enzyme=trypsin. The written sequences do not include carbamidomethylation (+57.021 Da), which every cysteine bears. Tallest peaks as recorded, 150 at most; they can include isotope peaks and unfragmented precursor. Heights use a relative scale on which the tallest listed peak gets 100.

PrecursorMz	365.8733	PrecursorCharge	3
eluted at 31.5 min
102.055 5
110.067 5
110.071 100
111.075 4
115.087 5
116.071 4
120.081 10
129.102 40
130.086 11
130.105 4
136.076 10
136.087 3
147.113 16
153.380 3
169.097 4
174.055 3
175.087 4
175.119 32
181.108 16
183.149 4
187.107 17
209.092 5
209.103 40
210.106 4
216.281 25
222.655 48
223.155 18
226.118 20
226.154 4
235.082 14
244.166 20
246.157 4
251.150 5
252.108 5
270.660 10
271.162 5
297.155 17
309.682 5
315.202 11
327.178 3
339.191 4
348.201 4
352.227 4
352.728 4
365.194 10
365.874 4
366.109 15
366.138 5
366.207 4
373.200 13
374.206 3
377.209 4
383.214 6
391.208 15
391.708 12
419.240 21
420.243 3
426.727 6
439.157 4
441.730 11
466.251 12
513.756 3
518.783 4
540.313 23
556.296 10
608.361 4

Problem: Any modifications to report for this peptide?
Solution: The answer is no.

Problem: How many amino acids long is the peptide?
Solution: 10 residues long.

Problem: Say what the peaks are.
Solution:
m/z 110.071: imm H
m/z 111.075: imm H isotope
m/z 129.102: y1-H2O
m/z 130.086: y1-NH3
m/z 130.105: y1-H2O isotope
m/z 147.113: y1
m/z 169.097: int. AP
m/z 181.108: a2
m/z 209.103: b2
m/z 210.106: b2 isotope
m/z 223.155: int. LH-CO
m/z 226.118: int. PQ
m/z 226.154: y2-H2O
m/z 244.166: y2
m/z 251.150: int. LH
m/z 270.660: y5++
m/z 271.162: y5++ isotope
m/z 297.155: int. PQA
m/z 315.202: y3
m/z 327.178: b6++
m/z 339.191: y6++
m/z 348.201: int. PLH
m/z 365.874: precursor+++
m/z 366.207: precursor+++ isotope
m/z 391.208: b7++
m/z 391.708: b7++ isotope
m/z 419.240: b4
m/z 420.243: b4 isotope
m/z 426.727: b8++
m/z 466.251: b9-H2O++
m/z 540.313: y5
m/z 556.296: b5

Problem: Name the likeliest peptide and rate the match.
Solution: HAPLHPQAPK 0.99

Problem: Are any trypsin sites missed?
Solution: None.

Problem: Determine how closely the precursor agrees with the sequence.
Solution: Calculation gives m/z 365.8734, hence an error of -0.4 ppm.

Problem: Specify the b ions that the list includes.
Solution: b2, b4, b5, b6, b7 and b8.